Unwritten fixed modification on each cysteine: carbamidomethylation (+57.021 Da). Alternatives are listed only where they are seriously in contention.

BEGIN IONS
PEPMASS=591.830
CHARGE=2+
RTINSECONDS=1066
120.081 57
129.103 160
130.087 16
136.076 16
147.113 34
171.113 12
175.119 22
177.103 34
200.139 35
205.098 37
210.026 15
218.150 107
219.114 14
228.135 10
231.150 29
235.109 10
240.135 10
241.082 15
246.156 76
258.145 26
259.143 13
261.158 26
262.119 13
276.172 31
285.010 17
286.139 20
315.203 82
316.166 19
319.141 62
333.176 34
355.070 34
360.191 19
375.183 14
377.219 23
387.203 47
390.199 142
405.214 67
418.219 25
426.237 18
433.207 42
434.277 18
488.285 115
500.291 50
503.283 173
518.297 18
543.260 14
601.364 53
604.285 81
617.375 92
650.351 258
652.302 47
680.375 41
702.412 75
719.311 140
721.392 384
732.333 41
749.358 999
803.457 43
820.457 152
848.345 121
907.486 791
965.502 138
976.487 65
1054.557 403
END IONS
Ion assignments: 147.113: y1 +K | 218.150: y2 +A | 333.176: y3 +D | 390.199: y4 +G | 503.283: y5 +L | 650.351: y6 +F | 721.392: y7 +A | 820.457: y8 +V | 907.486: y9 +S | 1054.557: y10 +F | 276.172: b2 +KF | 680.375: b6 | 965.502: b9 +LGD | 129.103: y1-H2O | 130.087: y1-NH3 | 200.139: y2-H2O | 259.143: b2-NH3 | 171.113: VA internal | 219.114: AF internal | 235.109: FS internal | 240.135: SVA-H2O internal | 258.145: SVA internal | 261.158: FL internal | 286.139: LGD internal | 405.214: FSVA internal | 433.207: FLGD internal | 120.081: Imm-F
Rank 1: KFSVAFLGDAK
Assignment confidence: almost certain
Runners-up: none close
Modifications: none
Formula: C56H87N13O15
Theoretical neutral mass: 1181.6445 Da

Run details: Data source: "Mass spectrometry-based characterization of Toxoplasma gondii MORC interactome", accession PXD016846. The study's record names Toxoplasma gondii RH and Toxoplasma gondii PRU. The study asks which proteins bind the Toxoplasma gondii MORC protein, a transcriptional repressor of sexual commitment. HA-Flag-tagged MORC was affinity purified from tachyzoites of two strains (RH and Pru, both lacking ku80), and the co-purified proteins were separated by gel and identified by tandem mass spectrometry. Experimental condition: genotype: HA-Flag-tagged MORC, ku80 knockout; material: parasite cell extract, affinity purified eluate gel band; treatment: anti-FLAG pull-down of MORC. enzyme=trypsin.